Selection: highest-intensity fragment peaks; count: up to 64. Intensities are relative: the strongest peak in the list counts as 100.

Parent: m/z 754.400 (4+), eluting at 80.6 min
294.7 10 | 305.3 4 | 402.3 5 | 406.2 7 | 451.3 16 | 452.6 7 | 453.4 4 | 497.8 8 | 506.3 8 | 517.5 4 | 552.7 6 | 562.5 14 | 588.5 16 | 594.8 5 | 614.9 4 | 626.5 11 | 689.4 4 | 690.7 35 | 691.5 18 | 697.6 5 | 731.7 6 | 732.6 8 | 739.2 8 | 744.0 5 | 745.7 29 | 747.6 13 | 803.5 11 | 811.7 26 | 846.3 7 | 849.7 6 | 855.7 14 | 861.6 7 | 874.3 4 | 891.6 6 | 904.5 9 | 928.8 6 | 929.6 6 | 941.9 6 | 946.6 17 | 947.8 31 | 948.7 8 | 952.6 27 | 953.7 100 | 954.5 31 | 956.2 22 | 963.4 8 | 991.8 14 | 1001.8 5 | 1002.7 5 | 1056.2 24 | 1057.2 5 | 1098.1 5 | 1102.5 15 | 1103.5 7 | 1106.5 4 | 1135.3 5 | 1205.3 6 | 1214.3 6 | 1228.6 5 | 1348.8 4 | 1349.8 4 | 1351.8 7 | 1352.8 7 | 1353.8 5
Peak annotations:
ion	m/z
y1 +K[+304.2071]	451.3
y2 +H	588.5
y2(2+)	294.7
y3 +T	689.4
y5 +GG	803.5
y5(2+)	402.3
y6 +T	904.5
y7(2+) +E	517.5
y10(2+) +C[+57.0215]EA	697.6
y15(2+)	946.6
b4(2+)	562.5
b6(2+) +GA	626.5
b7(2+) +E	690.7
b8(2+) +I	747.6
b9(2+) +Q	811.7
b10(2+) +C[+57.0215]	891.6
b11(2+) +E	956.2
b12(2+) +A	991.8
b13(2+) +E	1056.2
b15(2+) +TG	1135.3
b17(2+) +GT	1214.3
b18(3+) +H	855.7
Best candidate: [+304.2071]-K[+304.2071]QEEGAEIQC[+57.0215]EAETGGTHK[+304.2071]
Probability correct: 0.99
Elemental formula: C108[13C]21H211N29[15N]6O44S
Monoisotopic mass: 3013.5596 Da
Share of listed intensity explained: 38%
Bonds covered: 14 of 18
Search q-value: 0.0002
Protein match: Transcription termination factor 2 (TTF2, Q9UNY4)
Location: 195-213
Taxon: Homo sapiens
Observed mass: 3013.571 Da
Order not shown by the fragments: K1-E4, G5-A6

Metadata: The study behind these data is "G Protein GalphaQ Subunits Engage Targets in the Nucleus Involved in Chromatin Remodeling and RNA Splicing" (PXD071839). The origin of the sample is Homo sapiens. Sample conditions: strain: HEK293A; material: cells; extract: streptavidin pulldown of biotinylated proteins; multiplexed conditions: Galphaq(Q209L)-TurboID, Galphaq(wild type)-TurboID, TurboID-CaaX control. Digestion of the proteins employed trypsin. Instrument = Orbitrap Fusion; fragmentation = CID. Fragment masses are of low resolution, good to about 0.5 m/z.